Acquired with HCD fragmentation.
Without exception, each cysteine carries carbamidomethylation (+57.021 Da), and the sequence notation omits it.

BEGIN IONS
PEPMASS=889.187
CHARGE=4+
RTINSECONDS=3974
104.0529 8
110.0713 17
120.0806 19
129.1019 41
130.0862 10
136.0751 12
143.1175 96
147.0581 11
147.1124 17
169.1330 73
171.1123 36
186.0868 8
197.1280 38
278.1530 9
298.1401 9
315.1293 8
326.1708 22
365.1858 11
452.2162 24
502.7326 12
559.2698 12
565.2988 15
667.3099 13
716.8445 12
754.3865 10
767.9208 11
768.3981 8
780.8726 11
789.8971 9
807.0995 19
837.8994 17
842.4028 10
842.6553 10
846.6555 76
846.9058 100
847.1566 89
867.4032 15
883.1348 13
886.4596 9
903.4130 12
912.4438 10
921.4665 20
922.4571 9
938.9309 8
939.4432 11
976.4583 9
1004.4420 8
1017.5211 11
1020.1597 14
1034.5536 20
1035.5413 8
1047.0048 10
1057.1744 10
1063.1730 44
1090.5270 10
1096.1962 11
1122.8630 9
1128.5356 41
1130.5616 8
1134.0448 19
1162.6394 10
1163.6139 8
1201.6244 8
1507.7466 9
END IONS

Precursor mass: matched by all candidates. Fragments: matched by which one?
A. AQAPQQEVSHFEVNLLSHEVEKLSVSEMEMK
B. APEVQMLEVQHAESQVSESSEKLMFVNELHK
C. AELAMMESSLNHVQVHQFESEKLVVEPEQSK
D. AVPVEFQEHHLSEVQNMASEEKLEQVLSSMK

Result: D, AVPVEFQEHHLSEVQNMASEEKLEQVLSSMK.

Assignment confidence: 99%
Assignments:
147.11	y(1)
278.15	y(2)
365.19	y(3)
452.22	y(4)
565.30	y(5)
921.47	y(8)
1034.55	y(9)
1162.64	y(10)
1507.75	y(13)
754.39	y(13)^2
789.90	y(14)^2
912.44	y(16)^2
1090.53	y(19)^2
1134.04	y(20)^2
1020.16	y(26)^3
1063.17	y(27)^3
1096.20	y(28)^3
1128.54	y(29)^3
846.66	y(29)^4
171.11	b(2)
129.10	y(1)-H2O
130.09	y(1)-NH3
1017.52	y(9)-NH3
846.91	y(15)-NH3^2
143.12	a(2)
169.13	internal VP-CO
197.13	internal VP
326.17	internal PVE
104.05	imm(M)
110.07	imm(H)
120.08	imm(F)